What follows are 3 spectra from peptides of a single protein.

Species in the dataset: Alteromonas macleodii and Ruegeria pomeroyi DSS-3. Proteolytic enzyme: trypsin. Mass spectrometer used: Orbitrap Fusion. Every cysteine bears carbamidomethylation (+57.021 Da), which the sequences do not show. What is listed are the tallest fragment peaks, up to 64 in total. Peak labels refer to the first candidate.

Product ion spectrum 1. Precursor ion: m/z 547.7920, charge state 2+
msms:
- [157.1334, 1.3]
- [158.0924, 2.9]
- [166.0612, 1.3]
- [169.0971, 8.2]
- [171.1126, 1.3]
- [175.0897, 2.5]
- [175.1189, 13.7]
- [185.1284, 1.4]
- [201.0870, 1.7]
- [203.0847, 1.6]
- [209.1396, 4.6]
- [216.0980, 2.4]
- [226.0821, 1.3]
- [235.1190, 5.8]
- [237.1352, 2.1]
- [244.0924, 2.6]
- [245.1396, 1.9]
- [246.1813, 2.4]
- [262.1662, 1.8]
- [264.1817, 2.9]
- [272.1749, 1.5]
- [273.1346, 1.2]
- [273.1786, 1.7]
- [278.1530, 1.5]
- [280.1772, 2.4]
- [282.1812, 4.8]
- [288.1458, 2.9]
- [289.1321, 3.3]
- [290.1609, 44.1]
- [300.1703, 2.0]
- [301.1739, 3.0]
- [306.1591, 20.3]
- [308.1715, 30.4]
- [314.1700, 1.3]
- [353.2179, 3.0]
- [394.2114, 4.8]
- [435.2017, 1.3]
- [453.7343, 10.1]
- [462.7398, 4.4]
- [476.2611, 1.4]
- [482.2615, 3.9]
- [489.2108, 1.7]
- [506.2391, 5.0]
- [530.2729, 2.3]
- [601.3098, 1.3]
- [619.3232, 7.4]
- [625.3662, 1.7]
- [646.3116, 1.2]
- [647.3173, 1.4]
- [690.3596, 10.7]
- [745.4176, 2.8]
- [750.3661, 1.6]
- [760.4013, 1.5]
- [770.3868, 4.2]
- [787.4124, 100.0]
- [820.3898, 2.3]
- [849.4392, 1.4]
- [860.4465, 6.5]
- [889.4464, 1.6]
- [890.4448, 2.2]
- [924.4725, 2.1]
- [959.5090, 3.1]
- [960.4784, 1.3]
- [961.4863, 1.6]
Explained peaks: [(175.1189, "y1 +R"), (306.1591, "y2 +M"), (435.2017, "y3 +E"), (506.2391, "y4 +A"), (619.3232, "y5 +I"), (690.3596, "y6 +A"), (787.4124, "y7 +P"), (394.2114, "y7^2+"), (924.4725, "y8 +H"), (462.7398, "y8^2+"), (171.1126, "b2 +GL"), (308.1715, "b3 +H"), (476.2611, "b5 +PA"), (158.0924, "y1-NH3"), (289.1321, "y2-NH3"), (489.2108, "y4-NH3"), (601.3098, "y5-H2O"), (770.3868, "y7-NH3"), (453.7343, "y8-H2O^2+"), (290.1609, "b3-H2O"), (280.1772, "a3"), (157.1334, "AI-CO internal"), (169.0971, "PA internal"), (185.1284, "AI internal"), (201.0870, "AE internal"), (235.1190, "HP internal"), (282.1812, "PAI internal"), (314.1700, "IAE internal"), (353.2179, "PAIA internal"), (482.2615, "PAIAE internal")]
Proposed sequence: GLHPAIAEMR (confident)

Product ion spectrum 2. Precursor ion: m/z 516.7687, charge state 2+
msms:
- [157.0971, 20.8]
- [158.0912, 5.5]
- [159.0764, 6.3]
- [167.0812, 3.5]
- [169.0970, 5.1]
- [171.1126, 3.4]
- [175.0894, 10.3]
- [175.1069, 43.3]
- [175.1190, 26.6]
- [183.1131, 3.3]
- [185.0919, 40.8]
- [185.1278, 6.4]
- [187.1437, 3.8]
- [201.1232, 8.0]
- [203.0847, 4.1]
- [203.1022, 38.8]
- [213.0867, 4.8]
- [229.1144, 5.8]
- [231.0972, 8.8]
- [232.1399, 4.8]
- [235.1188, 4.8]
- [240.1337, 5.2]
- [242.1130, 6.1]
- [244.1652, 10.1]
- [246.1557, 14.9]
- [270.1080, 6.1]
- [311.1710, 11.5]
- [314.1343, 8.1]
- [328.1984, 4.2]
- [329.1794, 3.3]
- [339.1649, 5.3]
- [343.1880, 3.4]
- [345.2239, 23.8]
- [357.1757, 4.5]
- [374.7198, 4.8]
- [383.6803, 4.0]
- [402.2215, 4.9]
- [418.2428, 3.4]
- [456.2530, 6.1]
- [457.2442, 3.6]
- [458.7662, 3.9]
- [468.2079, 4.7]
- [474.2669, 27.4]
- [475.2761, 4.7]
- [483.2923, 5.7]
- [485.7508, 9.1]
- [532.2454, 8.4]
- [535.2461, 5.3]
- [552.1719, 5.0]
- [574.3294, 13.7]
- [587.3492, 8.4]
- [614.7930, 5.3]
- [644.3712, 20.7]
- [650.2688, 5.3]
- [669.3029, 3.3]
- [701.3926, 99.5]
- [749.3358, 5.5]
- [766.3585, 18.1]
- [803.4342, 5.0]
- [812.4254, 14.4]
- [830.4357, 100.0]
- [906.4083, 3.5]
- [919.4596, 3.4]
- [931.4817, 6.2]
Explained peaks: [(175.1190, "y1 +R"), (246.1557, "y2 +A"), (345.2239, "y3 +V"), (474.2669, "y4 +E"), (587.3492, "y5 +L"), (644.3712, "y6 +G"), (701.3926, "y7 +G"), (830.4357, "y8 +E"), (931.4817, "y9 +T"), (203.1022, "b2 +TT"), (158.0912, "y1-NH3"), (328.1984, "y3-NH3"), (456.2530, "y4-H2O"), (457.2442, "y4-NH3"), (812.4254, "y8-H2O"), (185.0919, "b2-H2O"), (314.1343, "b3-H2O"), (175.1069, "a2"), (171.1126, "GL internal"), (213.0867, "TE-H2O internal"), (231.0972, "TE internal"), (357.1757, "EGGL internal")]
Proposed sequence: TTEGGLEVAR (confident)

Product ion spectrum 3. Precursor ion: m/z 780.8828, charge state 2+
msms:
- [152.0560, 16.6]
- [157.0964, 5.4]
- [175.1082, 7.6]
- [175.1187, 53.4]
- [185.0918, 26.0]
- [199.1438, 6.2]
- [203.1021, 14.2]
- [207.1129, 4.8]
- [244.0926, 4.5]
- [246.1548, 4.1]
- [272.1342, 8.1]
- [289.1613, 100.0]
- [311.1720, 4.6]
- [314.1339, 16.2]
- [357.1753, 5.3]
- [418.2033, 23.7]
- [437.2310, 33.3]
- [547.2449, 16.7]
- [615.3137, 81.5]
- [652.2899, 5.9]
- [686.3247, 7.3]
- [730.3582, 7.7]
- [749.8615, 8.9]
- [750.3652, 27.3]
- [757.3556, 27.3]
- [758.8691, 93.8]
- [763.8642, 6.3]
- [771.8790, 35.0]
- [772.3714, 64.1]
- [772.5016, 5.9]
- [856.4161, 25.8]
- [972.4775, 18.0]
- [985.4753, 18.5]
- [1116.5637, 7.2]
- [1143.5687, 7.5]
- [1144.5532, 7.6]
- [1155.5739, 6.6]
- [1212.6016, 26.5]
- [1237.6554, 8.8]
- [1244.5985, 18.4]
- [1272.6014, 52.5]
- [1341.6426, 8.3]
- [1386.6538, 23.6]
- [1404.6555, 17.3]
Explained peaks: [(175.1187, "y1 +R"), (289.1613, "y2 +N"), (418.2033, "y3 +E"), (547.2449, "y4 +E"), (437.2310, "y7^2+ +VAR"), (615.3137, "y11^2+"), (730.3582, "y13^2+ +TE"), (203.1021, "b2 +TT"), (1143.5687, "b11"), (1272.6014, "b12 +E"), (1386.6538, "b13 +N"), (272.1342, "y2-NH3"), (686.3247, "y5-NH3"), (757.3556, "y6-NH3"), (985.4753, "y8-NH3"), (1155.5739, "y10-NH3"), (1212.6016, "y11-NH3"), (1341.6426, "y12-NH3"), (185.0918, "b2-H2O"), (314.1339, "b3-H2O"), (175.1082, "a2"), (771.8790, "prec-H2O^2+"), (772.3714, "prec-NH3^2+"), (244.0926, "EN internal"), (357.1753, "EGGL internal")]
Proposed sequence: TTEGGLEVAREENR (confident)

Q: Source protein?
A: Pyridoxine 5'-phosphate synthase (pdxJ, Q3V7J3, Ruegeria pomeroyi).

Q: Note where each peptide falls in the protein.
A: TTEGGLEVAR (104-113), TTEGGLEVAREENR (104-117), GLHPAIAEMR (231-240).

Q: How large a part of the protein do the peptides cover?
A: The sequence coverage is 24 of 248 residues, equal to 10%.